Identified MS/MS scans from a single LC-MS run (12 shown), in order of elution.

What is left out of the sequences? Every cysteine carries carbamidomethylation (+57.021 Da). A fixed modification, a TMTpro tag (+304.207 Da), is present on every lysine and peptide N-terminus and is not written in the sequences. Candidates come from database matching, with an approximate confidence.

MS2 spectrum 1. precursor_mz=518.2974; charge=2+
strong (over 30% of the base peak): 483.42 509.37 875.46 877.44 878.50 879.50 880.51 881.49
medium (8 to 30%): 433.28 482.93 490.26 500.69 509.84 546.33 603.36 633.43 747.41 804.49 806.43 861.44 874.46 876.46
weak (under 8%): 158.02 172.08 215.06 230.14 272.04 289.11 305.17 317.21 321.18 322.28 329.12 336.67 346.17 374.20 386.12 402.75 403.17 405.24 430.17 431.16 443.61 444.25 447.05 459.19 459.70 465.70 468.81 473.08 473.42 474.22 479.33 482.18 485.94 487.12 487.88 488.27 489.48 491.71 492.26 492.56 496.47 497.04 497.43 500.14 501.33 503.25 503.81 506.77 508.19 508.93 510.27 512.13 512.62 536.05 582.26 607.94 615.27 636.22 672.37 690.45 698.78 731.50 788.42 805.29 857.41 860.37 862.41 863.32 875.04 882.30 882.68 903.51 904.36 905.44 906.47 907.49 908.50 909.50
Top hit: QISGGGGR
P(correct): 99%
Molecular formula: C36[13C]7H75N13[15N]2O14; Matched intensity: 26%
Annotation:
158.02: y1-NH3+
215.06: y2-NH3+
329.12: y4-NH3+
386.12: y5-NH3+
403.17: y5+
405.24: a1+
433.28: b1+
490.26: y6+
509.37: parent-H2O++
546.33: b2+
603.36: y7+
633.43: b3+
690.45: b4+
747.41: b5+
804.49: b6+
861.44: b7+
862.41: b7+ M+1

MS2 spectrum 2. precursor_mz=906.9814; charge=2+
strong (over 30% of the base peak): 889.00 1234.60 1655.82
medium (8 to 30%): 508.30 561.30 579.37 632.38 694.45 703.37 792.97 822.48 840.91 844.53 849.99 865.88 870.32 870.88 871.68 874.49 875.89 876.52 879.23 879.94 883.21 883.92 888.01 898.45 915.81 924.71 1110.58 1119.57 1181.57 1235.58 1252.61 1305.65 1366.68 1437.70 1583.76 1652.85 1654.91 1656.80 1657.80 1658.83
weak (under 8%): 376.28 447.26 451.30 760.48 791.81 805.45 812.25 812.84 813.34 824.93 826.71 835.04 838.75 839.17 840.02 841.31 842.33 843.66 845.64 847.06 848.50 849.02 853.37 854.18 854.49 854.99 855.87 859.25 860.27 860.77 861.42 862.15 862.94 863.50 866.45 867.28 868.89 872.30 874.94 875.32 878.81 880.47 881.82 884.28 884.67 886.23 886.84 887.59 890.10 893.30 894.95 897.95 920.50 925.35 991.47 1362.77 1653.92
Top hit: AANAAGCAQDAGK
P(correct): 99%
Molecular formula: C62[13C]14H127N19[15N]4O25S; Matched intensity: 30%
Annotation:
376.28: b1+
447.26: b2+
451.30: y1+
508.30: y2+
561.30: b3+
579.37: y3+
632.38: b4+
694.45: y4+
703.37: b5+
760.48: b6+
805.45: y5-NH3+
822.48: y5+
876.52: y6-NH3+
897.95: parent-H2O++
920.50: b7+
991.47: b8+
1110.58: y8+
1119.57: b9+
1181.57: y9+
1234.60: b10+
1252.61: y10+
1305.65: b11+
1362.77: b12+
1366.68: y11+
1437.70: y12+

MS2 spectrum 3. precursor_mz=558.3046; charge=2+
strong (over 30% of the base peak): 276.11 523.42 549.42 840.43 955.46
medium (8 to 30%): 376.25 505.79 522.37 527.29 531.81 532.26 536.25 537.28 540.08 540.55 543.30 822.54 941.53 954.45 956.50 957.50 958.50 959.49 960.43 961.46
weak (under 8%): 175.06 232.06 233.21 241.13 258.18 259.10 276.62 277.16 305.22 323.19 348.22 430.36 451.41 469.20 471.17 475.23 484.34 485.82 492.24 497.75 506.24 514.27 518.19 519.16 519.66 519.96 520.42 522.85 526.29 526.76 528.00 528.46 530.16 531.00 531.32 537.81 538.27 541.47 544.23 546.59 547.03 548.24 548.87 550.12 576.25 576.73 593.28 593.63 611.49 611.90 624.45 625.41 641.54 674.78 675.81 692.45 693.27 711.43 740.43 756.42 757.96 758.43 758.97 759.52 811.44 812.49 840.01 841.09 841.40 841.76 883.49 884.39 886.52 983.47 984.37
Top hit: AFTSETR
P(correct): 99%
Molecular formula: C42[13C]7H79N11[15N]2O16; Matched intensity: 42%
Annotation:
175.06: y1+
258.18: y2-H2O+
259.10: y2-NH3+
276.11: y2+
348.22: a1+
376.25: b1+
475.23: y4-NH3+
523.42: b2+
549.42: parent-H2O++
576.25: y5-NH3+
593.28: y5+
624.45: b3+
625.41: b3+ M+1
711.43: b4+
740.43: y6+
812.49: a5+
840.43: b5+
941.53: b6+

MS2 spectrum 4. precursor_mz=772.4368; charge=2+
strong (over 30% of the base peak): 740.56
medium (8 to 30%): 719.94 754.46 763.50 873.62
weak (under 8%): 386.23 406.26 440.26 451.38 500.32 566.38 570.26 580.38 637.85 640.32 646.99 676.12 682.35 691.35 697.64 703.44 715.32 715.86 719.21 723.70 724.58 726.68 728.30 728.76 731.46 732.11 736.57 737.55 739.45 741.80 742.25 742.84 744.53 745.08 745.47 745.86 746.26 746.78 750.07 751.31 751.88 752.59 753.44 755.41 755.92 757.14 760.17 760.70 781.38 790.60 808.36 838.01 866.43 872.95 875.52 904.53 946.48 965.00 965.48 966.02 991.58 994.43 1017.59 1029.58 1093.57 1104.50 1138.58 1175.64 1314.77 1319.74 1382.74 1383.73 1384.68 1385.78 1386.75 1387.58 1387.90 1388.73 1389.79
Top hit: TM[Oxidation]SPEQVK
P(correct): 90%
Molecular formula: C54[13C]14H116N12[15N]4O21S; Matched intensity: 11%
Annotation:
451.38: y1+
640.32: b3+
763.50: parent-H2O++
790.60: y4-NH3+
904.53: y5+
1093.57: b7+

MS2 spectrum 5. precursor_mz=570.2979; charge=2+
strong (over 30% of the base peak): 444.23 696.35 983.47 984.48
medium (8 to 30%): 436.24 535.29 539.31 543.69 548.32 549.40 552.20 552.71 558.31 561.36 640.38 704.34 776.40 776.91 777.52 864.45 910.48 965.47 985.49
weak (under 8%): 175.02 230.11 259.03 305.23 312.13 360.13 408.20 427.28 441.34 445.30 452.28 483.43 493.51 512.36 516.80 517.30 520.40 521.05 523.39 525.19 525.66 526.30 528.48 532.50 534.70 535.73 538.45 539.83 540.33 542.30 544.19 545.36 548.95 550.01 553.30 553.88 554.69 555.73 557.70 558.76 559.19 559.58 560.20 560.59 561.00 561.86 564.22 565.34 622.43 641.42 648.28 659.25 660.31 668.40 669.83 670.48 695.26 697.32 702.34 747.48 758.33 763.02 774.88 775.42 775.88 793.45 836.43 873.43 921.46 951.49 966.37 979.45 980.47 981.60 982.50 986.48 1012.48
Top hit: MMEPATR
P(correct): 85%
Molecular formula: C41[13C]7H83N11[15N]2O14S2; Matched intensity: 38%
Annotation:
175.02: y1+
408.20: a1+
427.28: y4-NH3+
436.24: b1+
444.23: y4+
445.30: y4+ M+1
539.31: a2+
549.40: b2-H2O+
561.36: parent-H2O++
668.40: a3+
696.35: b3+
697.32: b3+ M+1
704.34: y6+
775.42: b4-H2O+
793.45: b4+
864.45: b5+
965.47: b6+
966.37: b6+ M+1

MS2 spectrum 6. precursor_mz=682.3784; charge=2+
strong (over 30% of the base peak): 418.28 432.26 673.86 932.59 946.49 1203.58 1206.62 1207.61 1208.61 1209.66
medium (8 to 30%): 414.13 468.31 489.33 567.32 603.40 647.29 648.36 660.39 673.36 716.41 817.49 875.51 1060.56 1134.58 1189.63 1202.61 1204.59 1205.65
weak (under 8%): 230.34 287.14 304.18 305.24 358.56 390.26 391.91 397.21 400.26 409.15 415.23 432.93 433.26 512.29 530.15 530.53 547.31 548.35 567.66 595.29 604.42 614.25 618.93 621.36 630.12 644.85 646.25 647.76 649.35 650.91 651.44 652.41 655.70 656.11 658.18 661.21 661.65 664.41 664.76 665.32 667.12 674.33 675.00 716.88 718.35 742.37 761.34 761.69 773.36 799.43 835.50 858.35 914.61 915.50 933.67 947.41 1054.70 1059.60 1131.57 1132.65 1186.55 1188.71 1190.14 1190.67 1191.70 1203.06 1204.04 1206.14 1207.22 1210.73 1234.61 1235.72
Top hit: LANLTDQER
P(correct): 99%
Molecular formula: C51[13C]7H99N15[15N]2O20; Matched intensity: 43%
Annotation:
287.14: y2-NH3+
304.18: y2+
390.26: a1+
414.13: y3-H2O+
418.28: b1+
432.26: y3+
489.33: b2+
530.15: y4-NH3+
603.40: b3+
604.42: b3+ M+1
673.36: parent-H2O++
716.41: b4+
761.34: y6+
817.49: b5+
858.35: y7-NH3+
875.51: y7+
932.59: b6+
933.67: b6+ M+1
946.49: y8+
947.41: y8+ M+1
1060.56: b7+
1189.63: b8+

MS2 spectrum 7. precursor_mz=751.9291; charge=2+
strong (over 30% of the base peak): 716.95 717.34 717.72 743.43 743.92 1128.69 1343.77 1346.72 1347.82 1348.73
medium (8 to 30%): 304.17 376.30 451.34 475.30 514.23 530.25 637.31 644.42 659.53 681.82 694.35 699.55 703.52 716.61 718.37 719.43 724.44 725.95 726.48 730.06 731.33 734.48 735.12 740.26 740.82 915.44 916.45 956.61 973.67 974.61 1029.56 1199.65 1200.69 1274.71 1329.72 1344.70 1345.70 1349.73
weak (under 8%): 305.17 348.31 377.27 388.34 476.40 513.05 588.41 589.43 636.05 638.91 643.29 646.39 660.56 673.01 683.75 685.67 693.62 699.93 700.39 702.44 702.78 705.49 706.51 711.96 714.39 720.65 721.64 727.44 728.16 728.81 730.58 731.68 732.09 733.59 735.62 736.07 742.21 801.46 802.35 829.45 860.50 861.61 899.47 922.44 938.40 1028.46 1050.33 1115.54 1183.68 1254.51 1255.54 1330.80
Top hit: AVLNGTLPEER
P(correct): 90%
Molecular formula: C59[13C]7H112N16[15N]2O21; Matched intensity: 11%
Annotation:
304.17: y2+
348.31: a1+
376.30: b1+
377.27: b1+ M+1
475.30: b2+
530.25: y4+
588.41: b3+
643.29: y5+
702.44: b4+
801.46: y7+
860.50: b6+
915.44: y8+
956.61: b7-NH3+
973.67: b7+
1028.46: y9+
1199.65: b9+

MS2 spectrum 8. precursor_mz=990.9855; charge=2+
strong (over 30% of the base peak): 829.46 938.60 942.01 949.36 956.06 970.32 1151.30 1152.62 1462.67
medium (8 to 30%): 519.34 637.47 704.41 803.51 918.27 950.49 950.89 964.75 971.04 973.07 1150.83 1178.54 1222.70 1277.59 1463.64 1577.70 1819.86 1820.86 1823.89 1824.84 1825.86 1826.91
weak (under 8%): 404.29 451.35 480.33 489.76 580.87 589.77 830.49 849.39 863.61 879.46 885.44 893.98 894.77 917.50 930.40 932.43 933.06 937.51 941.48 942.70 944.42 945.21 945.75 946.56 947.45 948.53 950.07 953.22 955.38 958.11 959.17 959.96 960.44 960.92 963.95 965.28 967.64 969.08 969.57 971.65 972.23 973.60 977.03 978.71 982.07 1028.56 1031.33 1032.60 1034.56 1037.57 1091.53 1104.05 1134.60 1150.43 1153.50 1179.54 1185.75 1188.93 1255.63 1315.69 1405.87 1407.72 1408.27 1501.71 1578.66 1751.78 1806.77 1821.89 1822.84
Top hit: VDGQVSFDYGEAFSR
P(correct): 98%
Molecular formula: C82[13C]7H130N20[15N]2O29; Matched intensity: 27%
Annotation:
404.29: b1+
480.33: y4+
519.34: b2+
589.77: y10++
704.41: b4+
803.51: b5+
829.46: y7+
830.49: y7+ M+1
944.42: y8+
982.07: parent-H2O++
1037.57: b7+
1091.53: y9+
1134.60: b8-H2O+
1152.62: b8+
1153.50: b8+ M+1
1178.54: y10+
1179.54: y10+ M+1
1277.59: y11+
1315.69: b9+
1462.67: y13+
1463.64: y13+ M+1
1501.71: b11+
1577.70: y14+
1578.66: y14+ M+1

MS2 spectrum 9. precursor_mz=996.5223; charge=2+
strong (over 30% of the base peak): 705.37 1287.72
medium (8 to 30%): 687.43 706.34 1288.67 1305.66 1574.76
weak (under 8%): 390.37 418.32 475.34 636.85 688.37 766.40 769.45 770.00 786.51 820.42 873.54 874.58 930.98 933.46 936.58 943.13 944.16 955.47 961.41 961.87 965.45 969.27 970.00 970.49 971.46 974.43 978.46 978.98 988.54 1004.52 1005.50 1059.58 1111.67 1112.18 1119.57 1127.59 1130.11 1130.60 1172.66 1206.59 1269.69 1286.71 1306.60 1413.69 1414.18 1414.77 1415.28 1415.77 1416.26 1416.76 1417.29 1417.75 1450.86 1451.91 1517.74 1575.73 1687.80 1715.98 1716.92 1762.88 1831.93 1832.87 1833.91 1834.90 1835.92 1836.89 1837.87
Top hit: LGPDVSDALDPNFATR
P(correct): 99%
Molecular formula: C81[13C]7H139N21[15N]2O29; Matched intensity: 72%
Annotation:
390.37: a1+
418.32: b1+
475.34: b2+
687.43: b4+
705.37: y6+
706.34: y6+ M+1
769.45: b5-NH3+
786.51: b5+
820.42: y7+
873.54: b6+
874.58: b6+ M+1
970.49: b7-H2O+
988.54: b7+
1004.52: y9+
1005.50: y9+ M+1
1059.58: b8+
1119.57: y10+
1172.66: b9+
1206.59: y11+
1269.69: b10-H2O+
1287.72: b10+
1305.66: y12+
1306.60: y12+ M+1
1517.74: y14+
1574.76: y15+
1575.73: y15+ M+1
1716.92: b14+

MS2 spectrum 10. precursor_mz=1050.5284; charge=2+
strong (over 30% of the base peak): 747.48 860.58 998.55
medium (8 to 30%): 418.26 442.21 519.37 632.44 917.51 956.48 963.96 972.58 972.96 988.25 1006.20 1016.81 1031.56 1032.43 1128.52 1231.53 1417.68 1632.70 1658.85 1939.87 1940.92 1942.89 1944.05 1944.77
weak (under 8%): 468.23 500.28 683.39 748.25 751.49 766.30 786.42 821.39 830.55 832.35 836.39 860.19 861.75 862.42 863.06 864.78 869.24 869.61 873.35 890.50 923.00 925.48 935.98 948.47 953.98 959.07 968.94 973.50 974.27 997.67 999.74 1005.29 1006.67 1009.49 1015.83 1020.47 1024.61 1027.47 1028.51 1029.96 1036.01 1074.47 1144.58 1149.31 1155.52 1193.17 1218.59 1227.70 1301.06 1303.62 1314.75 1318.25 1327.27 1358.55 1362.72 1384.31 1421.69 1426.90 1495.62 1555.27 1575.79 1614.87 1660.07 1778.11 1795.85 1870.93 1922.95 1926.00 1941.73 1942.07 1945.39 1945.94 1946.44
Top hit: YGGTWSGDVSTGWPGLR
P(correct): 99%
Molecular formula: C89[13C]7H139N23[15N]2O28; Matched intensity: 24%
Annotation:
442.21: y4+
468.23: b1+
683.39: b4+
786.42: y7+
869.61: b5+
873.35: y8+
956.48: b6+
972.58: y9+
1128.52: b8+
1144.58: y11+
1227.70: b9+
1231.53: y12+
1314.75: b10+
1417.68: y13+
1575.79: y15+
1614.87: y16-H2O+
1632.70: y16+
1658.85: b13+
1926.00: b16+

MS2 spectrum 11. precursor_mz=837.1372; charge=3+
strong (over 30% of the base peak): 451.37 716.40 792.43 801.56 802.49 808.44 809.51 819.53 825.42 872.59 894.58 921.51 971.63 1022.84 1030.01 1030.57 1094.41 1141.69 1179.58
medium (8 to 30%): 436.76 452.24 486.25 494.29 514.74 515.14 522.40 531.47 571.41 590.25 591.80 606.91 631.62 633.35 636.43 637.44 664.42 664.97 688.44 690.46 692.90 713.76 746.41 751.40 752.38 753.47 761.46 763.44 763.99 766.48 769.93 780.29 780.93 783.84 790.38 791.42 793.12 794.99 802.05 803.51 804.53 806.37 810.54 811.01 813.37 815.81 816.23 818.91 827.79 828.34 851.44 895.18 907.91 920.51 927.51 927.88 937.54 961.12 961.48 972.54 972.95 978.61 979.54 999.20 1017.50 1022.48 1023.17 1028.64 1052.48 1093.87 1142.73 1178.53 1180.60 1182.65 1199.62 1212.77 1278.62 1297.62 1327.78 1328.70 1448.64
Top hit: NVIGLAVGIADGM[Oxidation]GLGDNAK
P(correct): 99%
Molecular formula: C96[13C]14H187N25[15N]4O34S; Matched intensity: 43%
Annotation:
451.37: y1+
452.24: y1+ M+1
522.40: y2+
606.91: b10++
636.43: y3+
664.42: b11++
688.44: b4+
692.90: b12++
751.40: y4+
766.48: b13++
769.93: y13++
794.99: b14++
801.56: b5+
808.44: y5+
809.51: y5+ M+1
819.53: y14++
851.44: b15++
872.59: b6+
921.51: y6+
937.54: b17++
971.63: b7+
972.54: b7+ M+1
978.61: y7+
979.54: y7+ M+1
1028.64: b8+
1030.01: b19++
1141.69: b9+
1142.73: b9+ M+1
1182.65: y9+
1212.77: b10+
1297.62: y10+
1327.78: b11+
1328.70: b11+ M+1

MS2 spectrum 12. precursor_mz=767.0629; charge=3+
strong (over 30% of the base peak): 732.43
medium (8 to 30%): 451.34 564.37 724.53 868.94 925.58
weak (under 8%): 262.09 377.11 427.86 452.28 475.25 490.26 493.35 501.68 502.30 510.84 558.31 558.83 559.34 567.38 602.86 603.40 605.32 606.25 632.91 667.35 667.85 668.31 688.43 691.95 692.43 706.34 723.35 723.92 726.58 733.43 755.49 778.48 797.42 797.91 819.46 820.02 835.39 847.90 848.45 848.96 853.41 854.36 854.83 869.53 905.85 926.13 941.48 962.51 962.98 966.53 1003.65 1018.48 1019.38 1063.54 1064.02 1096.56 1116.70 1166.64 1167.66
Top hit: AVQGSGDTLAELFTDLDSR
P(correct): 90%
Molecular formula: C92[13C]7H160N24[15N]2O36; Matched intensity: 21%
Annotation:
451.34: b7-H2O++
558.31: b9-H2O++
567.38: b9++
602.86: b10++
603.40: b3+
605.32: y5+
606.25: y5+ M+1
667.35: b11++
688.43: y6-H2O+
706.34: y6+
723.92: b12++
847.90: b14++
848.96: y16++
853.41: y7+
1003.65: b8-NH3+

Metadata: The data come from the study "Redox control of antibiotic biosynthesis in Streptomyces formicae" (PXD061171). The sample under study is from Streptomyces formicae. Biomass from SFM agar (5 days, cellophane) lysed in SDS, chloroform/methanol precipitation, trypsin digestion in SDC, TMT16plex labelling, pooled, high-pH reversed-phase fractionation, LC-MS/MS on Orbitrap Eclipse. Sample conditions: material: whole-cell biomass; medium: SFM agar; time: 5 days growth. Peptides were produced with trypsin as the protease. Mass spectrometer: Orbitrap Eclipse. Fragmentation method: CID. Fragment masses are of low resolution, good to about 0.5 m/z.